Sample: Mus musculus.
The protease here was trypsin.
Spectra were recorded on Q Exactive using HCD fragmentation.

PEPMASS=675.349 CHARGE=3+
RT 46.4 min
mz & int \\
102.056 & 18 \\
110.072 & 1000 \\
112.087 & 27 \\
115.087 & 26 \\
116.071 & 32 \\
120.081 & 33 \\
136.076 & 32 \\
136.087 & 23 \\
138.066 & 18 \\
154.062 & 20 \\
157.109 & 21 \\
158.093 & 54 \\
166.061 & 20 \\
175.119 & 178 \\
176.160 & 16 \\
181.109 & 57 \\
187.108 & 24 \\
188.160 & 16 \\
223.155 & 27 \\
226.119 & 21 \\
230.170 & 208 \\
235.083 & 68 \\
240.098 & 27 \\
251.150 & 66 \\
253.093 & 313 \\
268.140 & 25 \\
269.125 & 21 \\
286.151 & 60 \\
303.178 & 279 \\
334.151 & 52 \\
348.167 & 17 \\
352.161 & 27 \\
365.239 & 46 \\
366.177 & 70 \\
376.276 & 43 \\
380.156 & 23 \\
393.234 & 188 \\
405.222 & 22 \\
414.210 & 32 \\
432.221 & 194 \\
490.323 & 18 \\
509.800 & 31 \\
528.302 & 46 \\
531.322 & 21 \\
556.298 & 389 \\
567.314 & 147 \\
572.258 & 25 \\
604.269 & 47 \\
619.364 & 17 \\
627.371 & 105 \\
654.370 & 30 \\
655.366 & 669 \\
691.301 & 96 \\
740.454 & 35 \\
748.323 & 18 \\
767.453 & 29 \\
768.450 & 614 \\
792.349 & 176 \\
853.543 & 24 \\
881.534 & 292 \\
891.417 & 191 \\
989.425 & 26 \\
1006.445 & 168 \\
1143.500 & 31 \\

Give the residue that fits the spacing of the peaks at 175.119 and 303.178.
Gap of 128.059 observed, consistent with residue mass 128.059 for glutamine (Q).

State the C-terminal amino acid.
Arginine [R].

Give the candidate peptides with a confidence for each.
[+229.1629]-YYVLLHDVTSGDEQR (confidence 0.99)

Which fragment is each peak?
102.056 [imm(E)]; 110.072 [imm(H)]; 112.087 [imm(R-NH3)]; 136.076 [imm(Y)]; 157.109 [y1-H2O]; 158.093 [y1-NH3]; 175.119 [y1]; 223.155 [int LH-CO]; 230.170 [tag ion]; 251.150 [int LH]; 253.093 [int HD]; 286.151 [y2-NH3]; 303.178 [y2]; 352.161 [int HDV]; 365.239 [a1]; 366.177 [int LHD]; 393.234 [b1]; 414.210 [y3-H2O]; 432.221 [y3]; 509.800 [b6^2+]; 528.302 [a2]; 556.298 [b2]; 567.314 [b7^2+]; 572.258 [y10^2+]; 604.269 [y5]; 627.371 [a3]; 655.366 [b3]; 691.301 [y6]; 740.454 [a4]; 768.450 [b4]; 792.349 [y7]; 853.543 [a5]; 881.534 [b5]; 891.417 [y8]; 989.425 [y9-NH3]; 1006.445 [y9]; 1143.500 [y10]